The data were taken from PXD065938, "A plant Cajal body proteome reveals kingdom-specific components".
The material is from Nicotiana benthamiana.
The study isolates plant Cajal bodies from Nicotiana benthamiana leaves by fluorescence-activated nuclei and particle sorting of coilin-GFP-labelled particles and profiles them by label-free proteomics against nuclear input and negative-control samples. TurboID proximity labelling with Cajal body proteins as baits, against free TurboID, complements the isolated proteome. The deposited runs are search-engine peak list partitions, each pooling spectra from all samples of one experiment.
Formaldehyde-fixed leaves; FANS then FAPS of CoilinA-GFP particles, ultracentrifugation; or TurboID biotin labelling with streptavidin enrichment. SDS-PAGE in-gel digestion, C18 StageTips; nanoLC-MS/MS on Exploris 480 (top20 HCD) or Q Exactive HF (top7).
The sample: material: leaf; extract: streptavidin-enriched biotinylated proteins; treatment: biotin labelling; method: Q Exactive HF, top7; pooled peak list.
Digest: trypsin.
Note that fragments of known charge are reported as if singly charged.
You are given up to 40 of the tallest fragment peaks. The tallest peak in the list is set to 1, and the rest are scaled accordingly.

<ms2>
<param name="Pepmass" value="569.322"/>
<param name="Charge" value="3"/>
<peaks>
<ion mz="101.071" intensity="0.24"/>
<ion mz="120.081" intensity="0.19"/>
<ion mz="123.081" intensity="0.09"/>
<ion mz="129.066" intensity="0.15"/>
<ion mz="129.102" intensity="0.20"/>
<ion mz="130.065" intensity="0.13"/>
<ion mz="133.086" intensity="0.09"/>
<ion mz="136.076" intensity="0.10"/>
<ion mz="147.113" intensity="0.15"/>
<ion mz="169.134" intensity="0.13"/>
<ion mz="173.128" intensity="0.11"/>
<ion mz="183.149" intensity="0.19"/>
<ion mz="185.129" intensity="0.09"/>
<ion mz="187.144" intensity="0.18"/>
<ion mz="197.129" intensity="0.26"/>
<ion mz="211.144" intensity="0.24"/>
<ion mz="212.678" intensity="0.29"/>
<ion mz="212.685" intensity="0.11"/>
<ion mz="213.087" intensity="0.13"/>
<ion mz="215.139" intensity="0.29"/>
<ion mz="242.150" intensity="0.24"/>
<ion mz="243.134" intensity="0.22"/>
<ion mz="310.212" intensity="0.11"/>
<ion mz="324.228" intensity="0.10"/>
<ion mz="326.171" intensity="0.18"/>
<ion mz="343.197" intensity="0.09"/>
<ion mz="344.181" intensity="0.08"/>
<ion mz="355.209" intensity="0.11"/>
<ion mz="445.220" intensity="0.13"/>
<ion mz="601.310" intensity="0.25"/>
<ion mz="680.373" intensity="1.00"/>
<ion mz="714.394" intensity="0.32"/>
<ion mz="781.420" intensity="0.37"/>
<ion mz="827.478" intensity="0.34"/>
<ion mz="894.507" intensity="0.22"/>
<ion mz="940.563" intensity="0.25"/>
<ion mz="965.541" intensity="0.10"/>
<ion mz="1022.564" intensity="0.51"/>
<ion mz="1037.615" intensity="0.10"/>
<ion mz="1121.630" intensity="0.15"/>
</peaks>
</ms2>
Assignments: y1 at 147.113, y3 at 355.209, y6 at 680.373, y7 at 781.420, y8 at 894.507, y9 at 965.541, y10 at 1022.564, y11 at 1121.630, b2 at 129.066, b3 at 242.150, y1-H2O at 129.102, a2 at 101.071, int. PLD at 326.171, int. GALT at 343.197, int. LET at 344.181
Leading candidate: GALETLVGALTPLDHAK [0.99]
PTMs: none | Chemical formula: C76H128N20O24 | Theoretical neutral mass: 1704.9410 Da | Bond coverage: 10 of 16 | Neutral mass: 1704.944 Da